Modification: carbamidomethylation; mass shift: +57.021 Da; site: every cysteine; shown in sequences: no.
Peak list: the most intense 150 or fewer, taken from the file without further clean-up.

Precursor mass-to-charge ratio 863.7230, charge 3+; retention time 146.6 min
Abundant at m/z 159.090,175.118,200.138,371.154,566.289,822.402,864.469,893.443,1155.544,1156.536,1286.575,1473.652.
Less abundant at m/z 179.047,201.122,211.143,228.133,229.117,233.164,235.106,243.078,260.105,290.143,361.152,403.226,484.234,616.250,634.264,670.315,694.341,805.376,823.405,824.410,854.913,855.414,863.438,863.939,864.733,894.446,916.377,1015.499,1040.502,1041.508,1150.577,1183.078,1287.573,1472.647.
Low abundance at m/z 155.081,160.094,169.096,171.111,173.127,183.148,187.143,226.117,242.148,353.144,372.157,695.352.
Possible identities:
1. MQTSWPASDIWMDFAQQYIDR (0.99)
Formula: C116H165N29O35S2; Monoisotopic mass: 2588.1464 Da; Matched intensity: 65%; Bonds covered: 14 of 20; Precursor neutral mass: 2588.147 Da
Peak annotations:
imm. W	159.090
imm. W isotope	160.094
internal PA	169.096
y1+	175.118
internal DI-CO	201.122
internal DI	229.117
b2-NH3+	243.078
b2+	260.105
y2+	290.143
b3+	361.152
internal PASD	371.154
internal PASD isotope	372.157
y3+	403.226
internal PASDI	484.234
y4+	566.289
b5-H2O+	616.250
b5+	634.264
internal PASDIW	670.315
y5+	694.341
y6-NH3+	805.376
y6+	822.402
y6+ isotope	823.405
y6+ 2nd isotope	824.410
y7+	893.443
y7+ isotope	894.446
y8+	1040.502
y8+ isotope	1041.508
y9+	1155.544
y10+	1286.575
y10+ isotope	1287.573
y11+	1472.647

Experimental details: Digestion was done with trypsin. The instrument used was Q Exactive.